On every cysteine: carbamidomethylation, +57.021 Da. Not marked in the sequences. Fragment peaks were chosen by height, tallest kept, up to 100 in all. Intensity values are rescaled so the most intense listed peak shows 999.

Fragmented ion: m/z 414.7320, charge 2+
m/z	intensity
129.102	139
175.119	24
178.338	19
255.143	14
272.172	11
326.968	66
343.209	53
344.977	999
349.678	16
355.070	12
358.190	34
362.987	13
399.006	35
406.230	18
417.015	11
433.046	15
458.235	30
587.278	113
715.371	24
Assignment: IKEDAPR
Match confidence: 0.99
Could also be: none in contention
PTMs: none; Elemental formula: C35H61N11O12; Bond coverage: 6 of 6; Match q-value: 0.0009; Neutral mass: 827.449 Da; Order not fixed by the main ion series: none
Labelled peaks:
ion	m/z
y5	587.278
y3	343.209
y6++	358.190
y4	458.235
y1	175.119
y6	715.371
y6-NH3++	349.678
y2-NH3	255.143
y2	272.172

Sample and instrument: Species sampled: Arabidopsis thaliana. Cleavage enzyme: trypsin. Instrument = Orbitrap Fusion Lumos; fragmentation = HCD.